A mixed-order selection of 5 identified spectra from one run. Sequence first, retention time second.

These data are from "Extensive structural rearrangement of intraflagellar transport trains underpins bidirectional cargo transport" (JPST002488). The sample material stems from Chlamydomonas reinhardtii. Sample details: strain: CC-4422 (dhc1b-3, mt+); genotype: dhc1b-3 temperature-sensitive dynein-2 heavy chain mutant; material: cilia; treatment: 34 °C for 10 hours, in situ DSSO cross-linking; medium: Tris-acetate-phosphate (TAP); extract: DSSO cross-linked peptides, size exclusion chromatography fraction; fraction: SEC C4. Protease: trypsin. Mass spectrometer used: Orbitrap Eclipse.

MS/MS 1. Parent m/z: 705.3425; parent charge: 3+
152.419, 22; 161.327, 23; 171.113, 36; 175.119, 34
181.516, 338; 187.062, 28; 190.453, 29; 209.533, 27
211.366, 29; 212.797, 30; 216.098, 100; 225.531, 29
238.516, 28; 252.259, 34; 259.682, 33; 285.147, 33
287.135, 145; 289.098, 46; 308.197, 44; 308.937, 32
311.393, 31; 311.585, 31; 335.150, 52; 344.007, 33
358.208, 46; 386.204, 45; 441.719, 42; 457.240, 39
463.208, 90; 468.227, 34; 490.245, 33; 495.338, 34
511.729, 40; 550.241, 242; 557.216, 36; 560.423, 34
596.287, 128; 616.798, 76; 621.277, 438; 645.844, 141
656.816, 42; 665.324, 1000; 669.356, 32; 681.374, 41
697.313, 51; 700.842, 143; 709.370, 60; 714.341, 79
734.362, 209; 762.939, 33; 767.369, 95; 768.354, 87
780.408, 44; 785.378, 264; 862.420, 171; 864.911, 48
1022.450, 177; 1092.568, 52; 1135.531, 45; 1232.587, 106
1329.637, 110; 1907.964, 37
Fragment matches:
  175.119 y1 +R
  335.150 y2 +C[+57.0215]
  463.208 y3 +Q
  550.241 y4 +S
  621.277 y5 +A
  734.362 y6 +L
  862.420 y7 +Q
  1022.450 y8 +C[+57.0215]
  511.729 y8^2+
  1135.531 y9 +L
  1232.587 y10 +P
  616.798 y10^2+
  1329.637 y11 +P
  665.324 y11^2+
  700.842 y12^2+ +A
  864.911 y16^2+
  216.098 b2 +TN
  287.135 b3 +A
  386.204 b4 +V
  457.240 b5 +A
  714.341 b8 +EGA
  785.378 b9 +A
  1092.568 b12 +PPL
  656.816 y11-NH3^2+
  697.313 b8-NH3
  767.369 b9-H2O
  768.354 b9-NH3
  358.208 a4
  171.113 internal-AV
  289.098 internal-C[+57.0215]Q
  308.197 internal-PPL
  468.227 internal-PPLC[+57.0215]
  596.287 internal-PPLC[+57.0215]Q
  709.370 internal-PPLC[+57.0215]QL
Peptide matches:
* TNAVAEGAAPPLC[+57.0215]QLASQC[+57.0215]R	0.99
Eluted at 44.6 min

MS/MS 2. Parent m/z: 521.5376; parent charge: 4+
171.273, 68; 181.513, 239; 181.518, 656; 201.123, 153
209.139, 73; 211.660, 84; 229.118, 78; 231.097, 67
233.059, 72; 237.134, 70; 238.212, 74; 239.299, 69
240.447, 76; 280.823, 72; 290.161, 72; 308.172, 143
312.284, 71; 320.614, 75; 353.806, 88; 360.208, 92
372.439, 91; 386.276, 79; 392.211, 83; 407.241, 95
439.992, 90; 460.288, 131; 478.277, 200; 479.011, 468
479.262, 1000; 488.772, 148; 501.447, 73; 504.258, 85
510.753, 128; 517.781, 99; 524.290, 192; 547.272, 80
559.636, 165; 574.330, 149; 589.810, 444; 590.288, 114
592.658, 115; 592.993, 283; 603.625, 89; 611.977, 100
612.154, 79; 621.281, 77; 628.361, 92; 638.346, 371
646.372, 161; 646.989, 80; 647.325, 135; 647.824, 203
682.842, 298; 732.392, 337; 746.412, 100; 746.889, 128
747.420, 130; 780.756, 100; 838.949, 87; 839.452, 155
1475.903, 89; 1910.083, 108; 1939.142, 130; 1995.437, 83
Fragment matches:
  488.772 y8^2+
  524.290 y9^2+ +A
  589.810 y10^2+ +M
  647.325 y11^2+ +D
  682.842 y12^2+ +A
  746.889 y13^2+ +K
  838.949 y15^2+ +AI
  559.636 y15^3+
  592.658 y16^3+ +V
  638.346 y17^3+ +H
  479.011 y17^4+
  308.172 b3 +AVH
  407.241 b4 +V
  478.277 b5 +A
  290.161 b3-H2O
  479.262 y17^4+ M+1
  647.824 y11^2+ M+1
  839.452 y15^2+ M+1
Peptide matches:
* AVHVAIKADMATQMATLRR	0.99
Eluted at 32.1 min

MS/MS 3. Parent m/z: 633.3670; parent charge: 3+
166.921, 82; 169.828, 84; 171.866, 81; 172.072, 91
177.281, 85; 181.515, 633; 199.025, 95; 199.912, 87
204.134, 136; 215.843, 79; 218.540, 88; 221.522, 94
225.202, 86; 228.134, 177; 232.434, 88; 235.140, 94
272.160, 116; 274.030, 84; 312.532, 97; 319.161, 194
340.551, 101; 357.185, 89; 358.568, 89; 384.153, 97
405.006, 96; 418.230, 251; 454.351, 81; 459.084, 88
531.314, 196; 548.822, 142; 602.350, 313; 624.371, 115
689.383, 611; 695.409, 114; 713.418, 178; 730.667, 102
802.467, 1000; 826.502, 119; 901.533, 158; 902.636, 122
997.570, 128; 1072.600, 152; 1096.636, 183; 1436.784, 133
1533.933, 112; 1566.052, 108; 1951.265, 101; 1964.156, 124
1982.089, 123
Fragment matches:
  204.134 y2 +GK
  319.161 y3 +D
  418.230 y4 +V
  531.314 y5 +L
  602.350 y6 +A
  689.383 y7 +S
  802.467 y8 +I
  901.533 y9 +V
  1072.600 y11 +GN
  228.134 b2 +IN
  713.418 b7
  826.502 b8 +L
  997.570 b10 +GN
  1096.636 b11 +V
  624.371 b6-H2O
  695.409 b7-H2O
  172.072 internal-GN
  272.160 internal-ISA
Peptide matches:
* INLSLTALGNVISALVDGK	0.99
Eluted at 97.0 min

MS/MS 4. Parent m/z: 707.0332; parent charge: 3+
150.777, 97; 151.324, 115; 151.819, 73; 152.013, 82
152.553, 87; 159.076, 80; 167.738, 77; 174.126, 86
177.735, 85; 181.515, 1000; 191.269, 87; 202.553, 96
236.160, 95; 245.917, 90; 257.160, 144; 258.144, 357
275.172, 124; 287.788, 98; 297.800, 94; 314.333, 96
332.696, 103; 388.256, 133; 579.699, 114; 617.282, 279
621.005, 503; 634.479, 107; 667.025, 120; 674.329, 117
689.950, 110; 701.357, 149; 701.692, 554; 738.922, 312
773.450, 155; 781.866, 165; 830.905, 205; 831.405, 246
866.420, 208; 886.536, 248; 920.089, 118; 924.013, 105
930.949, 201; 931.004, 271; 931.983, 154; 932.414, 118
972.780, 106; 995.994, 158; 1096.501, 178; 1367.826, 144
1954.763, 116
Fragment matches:
  275.172 y2 +QK
  388.256 y3 +I
  773.450 y7
  886.536 y8 +L
  995.994 y17^2+
  258.144 b2 +KE
  1096.501 b9
  617.282 b10^2+ +H
  830.905 b14^2+
  866.420 b15^2+ +A
  257.160 y2-H2O
  831.405 b14^2+ M+1
Peptide matches:
* KEDITNTYMHLTNVAIQK	0.99
Eluted at 41.3 min

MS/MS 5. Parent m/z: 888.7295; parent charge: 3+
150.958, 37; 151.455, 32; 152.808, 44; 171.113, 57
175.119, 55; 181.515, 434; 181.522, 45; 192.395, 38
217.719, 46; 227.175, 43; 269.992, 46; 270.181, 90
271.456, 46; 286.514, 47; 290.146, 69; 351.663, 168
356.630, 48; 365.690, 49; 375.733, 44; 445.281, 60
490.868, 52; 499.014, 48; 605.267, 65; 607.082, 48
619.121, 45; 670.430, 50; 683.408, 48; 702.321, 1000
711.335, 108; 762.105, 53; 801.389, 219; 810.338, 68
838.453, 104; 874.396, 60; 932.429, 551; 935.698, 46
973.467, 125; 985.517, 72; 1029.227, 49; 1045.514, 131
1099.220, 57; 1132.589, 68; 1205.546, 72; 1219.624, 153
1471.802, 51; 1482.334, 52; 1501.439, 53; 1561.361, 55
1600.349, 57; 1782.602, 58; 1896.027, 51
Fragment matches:
  175.119 y1 +R
  290.146 y2 +D
  605.267 y4 +WE
  702.321 y5 +P
  351.663 y5^2+
  801.389 y6 +V
  932.429 y7 +M
  1045.514 y8 +I
  1205.546 y9 +C[+57.0215]
  171.113 b2 +GL
  270.181 b3 +V
  711.335 b6 +YDY
  874.396 b7 +Y
  973.467 b8 +V
Peptide matches:
* GLVYDYYVDEQNC[+57.0215]IMVPWEDR	0.99
Eluted at 81.3 min